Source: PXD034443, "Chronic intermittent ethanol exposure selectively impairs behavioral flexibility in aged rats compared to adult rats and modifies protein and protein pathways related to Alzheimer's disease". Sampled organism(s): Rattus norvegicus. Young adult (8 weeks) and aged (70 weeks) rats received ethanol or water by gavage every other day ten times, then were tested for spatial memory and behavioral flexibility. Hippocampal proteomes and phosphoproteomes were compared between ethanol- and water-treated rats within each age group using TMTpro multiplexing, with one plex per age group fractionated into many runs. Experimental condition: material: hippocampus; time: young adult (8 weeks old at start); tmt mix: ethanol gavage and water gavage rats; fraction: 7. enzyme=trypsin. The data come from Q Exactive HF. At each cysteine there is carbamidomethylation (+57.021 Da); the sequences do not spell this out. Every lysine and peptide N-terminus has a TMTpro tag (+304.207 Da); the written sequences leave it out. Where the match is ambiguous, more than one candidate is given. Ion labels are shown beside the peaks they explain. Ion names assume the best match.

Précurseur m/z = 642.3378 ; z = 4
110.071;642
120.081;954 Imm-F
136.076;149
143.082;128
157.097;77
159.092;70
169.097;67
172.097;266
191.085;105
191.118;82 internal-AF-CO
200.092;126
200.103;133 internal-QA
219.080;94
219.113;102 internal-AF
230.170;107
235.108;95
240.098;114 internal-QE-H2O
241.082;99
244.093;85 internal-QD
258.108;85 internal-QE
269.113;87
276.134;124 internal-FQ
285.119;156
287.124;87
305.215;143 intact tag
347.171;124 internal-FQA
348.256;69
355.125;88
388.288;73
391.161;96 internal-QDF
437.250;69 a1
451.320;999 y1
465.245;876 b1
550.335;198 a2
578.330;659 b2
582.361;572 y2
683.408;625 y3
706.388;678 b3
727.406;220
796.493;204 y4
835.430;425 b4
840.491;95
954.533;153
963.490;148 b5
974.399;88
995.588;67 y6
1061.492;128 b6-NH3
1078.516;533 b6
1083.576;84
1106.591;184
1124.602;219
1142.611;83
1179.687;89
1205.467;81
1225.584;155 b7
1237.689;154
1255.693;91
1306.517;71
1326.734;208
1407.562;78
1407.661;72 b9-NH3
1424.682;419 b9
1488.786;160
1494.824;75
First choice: CIQEQDFQAFAQLTMK
Posterior probability: 0.99
Chemical formula: C101[13C]14H182N24[15N]4O33S2 | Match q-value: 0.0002 | Protein's organism: Rattus norvegicus | Observed mass: 2565.322 Da